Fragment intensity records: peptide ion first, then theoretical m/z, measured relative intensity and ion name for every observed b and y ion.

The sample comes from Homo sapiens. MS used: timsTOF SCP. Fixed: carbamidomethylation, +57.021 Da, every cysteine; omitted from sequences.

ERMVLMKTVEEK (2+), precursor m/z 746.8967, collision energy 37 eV
276.155 791 y2
405.198 930 y3
504.266 999 y4
516.260 886 b4
605.314 981 y5
888.479 443 b7
989.527 582 b8
1217.638 426 b10
1346.681 200 b11

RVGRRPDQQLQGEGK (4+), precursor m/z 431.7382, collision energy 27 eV
256.177 136 b2
313.198 198 b3
313.204 280 b5++
316.174 97 y6++
333.177 108 y3
361.730 332 b6++
390.198 455 y4
419.244 999 b7++
469.299 97 b4
483.273 211 b8++
518.257 336 y5
547.302 624 b9++
603.844 447 b10++
628.323 162 y11++
631.341 382 y6
667.874 177 b11++
696.384 457 b12++
759.400 173 y7
760.906 153 b13++
837.480 175 b7
887.458 86 y8

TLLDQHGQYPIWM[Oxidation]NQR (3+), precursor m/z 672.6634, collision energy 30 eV
303.178 595 y2
417.220 999 y3
443.250 430 b4
480.740 864 y7++
528.759 564 b9++
562.271 575 y8++
564.256 533 y4
577.285 983 b10++
633.828 554 b11++
708.367 373 b6
723.341 839 y11++
750.335 362 y5
787.370 487 y12++
844.884 818 y13++
863.419 368 y6
893.448 424 b8
901.426 336 y14++
957.968 248 y15++
960.472 518 y7
1056.511 228 b9
1123.535 419 y8
1308.615 114 y10

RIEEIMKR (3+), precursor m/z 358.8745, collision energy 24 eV
270.192 334 b2
274.173 270 y4++
303.214 342 y2
338.694 922 y5++
399.235 491 b3
434.254 999 y3
528.278 616 b4
547.338 532 y4
641.362 608 b5
676.381 109 y5

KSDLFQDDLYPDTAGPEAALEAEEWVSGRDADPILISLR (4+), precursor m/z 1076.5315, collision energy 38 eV
375.235 288 y3
406.274 813 y7++
444.245 779 b4
531.759 700 b9++
613.290 581 b10++
661.817 835 b11++
663.380 508 y12++
706.896 632 y13++
719.372 999 b6
769.854 734 b13++
811.540 186 y7
834.399 784 b7
946.931 542 b17++
978.513 293 y17++
1014.031 384 y18++
1017.968 604 b19++
1062.510 361 b9
1078.553 418 y19++
1135.095 694 y20++
1170.613 694 y21++
1206.132 474 y22++
1225.573 356 b10
1347.690 790 y25++

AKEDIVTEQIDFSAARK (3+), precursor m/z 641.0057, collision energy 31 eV
200.139 426 b2
374.251 590 y3
444.209 681 b4
445.288 999 y4
507.759 840 b9++
532.320 755 y5
557.293 517 b5
582.804 670 y10++
633.328 840 y11++
656.361 312 b6
679.389 403 y6
757.409 335 b7
794.416 267 y7
861.439 465 y15++
886.452 375 b8
887.952 51 b16++
907.500 431 y8
1014.510 267 b9

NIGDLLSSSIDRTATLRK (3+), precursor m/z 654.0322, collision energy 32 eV
228.134 222 b2
400.183 317 b4
423.269 345 y7++
480.783 398 y8++
513.267 225 b5
517.346 225 y4
580.841 454 y10++
588.383 313 y5
624.357 299 y11++
626.351 376 b6
667.873 464 y12++
724.415 433 y13++
780.957 503 y14++
838.471 619 y15++
866.981 999 y16++